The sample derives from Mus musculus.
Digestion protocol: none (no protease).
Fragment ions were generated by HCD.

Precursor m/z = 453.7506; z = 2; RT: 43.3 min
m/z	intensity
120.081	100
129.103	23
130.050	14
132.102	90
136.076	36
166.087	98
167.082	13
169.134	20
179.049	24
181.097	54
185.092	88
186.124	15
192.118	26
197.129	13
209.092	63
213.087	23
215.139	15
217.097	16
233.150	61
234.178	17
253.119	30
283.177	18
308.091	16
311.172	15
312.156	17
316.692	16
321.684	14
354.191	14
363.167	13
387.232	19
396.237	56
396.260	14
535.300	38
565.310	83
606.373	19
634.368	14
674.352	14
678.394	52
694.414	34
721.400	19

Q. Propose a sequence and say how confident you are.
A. DPGKLYTL
Chance of being right: 99%

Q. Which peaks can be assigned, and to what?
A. 132.102: y1; 136.076: imm(Y); 185.092: a2; 213.087: b2; 215.139: y2-H2O; 233.150: y2; 283.177: internal PGK; 387.232: y7-H2O++; 396.237: y7++; 396.260: internal PGKL; 674.352: b6; 694.414: y6

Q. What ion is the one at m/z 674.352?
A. m/z 674.352 is due to b6, that is, the first 6 residues (DPGKLY), charge 1+.